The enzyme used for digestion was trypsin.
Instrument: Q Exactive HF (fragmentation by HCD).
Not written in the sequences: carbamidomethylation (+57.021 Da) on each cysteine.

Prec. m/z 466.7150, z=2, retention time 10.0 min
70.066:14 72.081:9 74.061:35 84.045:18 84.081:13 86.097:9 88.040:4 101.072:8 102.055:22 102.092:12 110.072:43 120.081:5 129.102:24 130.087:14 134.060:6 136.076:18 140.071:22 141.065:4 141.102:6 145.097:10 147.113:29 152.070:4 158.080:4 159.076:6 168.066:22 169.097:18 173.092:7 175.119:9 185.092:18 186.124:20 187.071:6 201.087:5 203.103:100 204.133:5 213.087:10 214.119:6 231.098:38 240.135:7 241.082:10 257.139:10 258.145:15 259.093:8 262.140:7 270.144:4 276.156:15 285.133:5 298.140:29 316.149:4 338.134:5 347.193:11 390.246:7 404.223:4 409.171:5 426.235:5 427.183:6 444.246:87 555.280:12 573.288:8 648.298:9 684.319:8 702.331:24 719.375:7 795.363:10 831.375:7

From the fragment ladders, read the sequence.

The 2+ precursor at m/z 466.7150 corresponds to a neutral mass of 931.415 Da.

The y series is read from the C-terminus and starts from water plus a proton (19.018):
y1 147.113: +128.095 = K
y2 276.156: +129.043 = E
y3 347.193: +71.037 = A
y4 444.246: +97.053 = P
y5 573.288: +129.042 = E
y6 702.331: +129.043 = E
y7 831.375: +129.044 = E
Delta mass, final y ion to intact peptide (MH+): 101.05 = T

The match is the peptide TEEEPAEK. Its calculated mass is 931.413 Da.

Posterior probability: 99%
Matched peaks: imm P (70.07) | a1 (74.06) | imm E-18 (84.05) | imm K-17 (84.08) | imm E (102.06) | y1-18 (129.10) | y1-17 (130.09) | internal PA-28 (141.10) | y1 (147.11) | internal PA (169.10) | internal AE-28 (173.09) | internal AE (201.09) | a2 (203.10) | b2-18 (213.09) | b2 (231.10) | internal EE-18 (241.08) | y2-18 (258.15) | internal EE (259.09) | y2 (276.16) | internal EPA (298.14) | y3 (347.19) | y4-18 (426.24) | internal EEPA (427.18) | y4 (444.25) | y5-18 (555.28) | y5 (573.29) | y6-18 (684.32) | y6 (702.33) | y7 (831.38)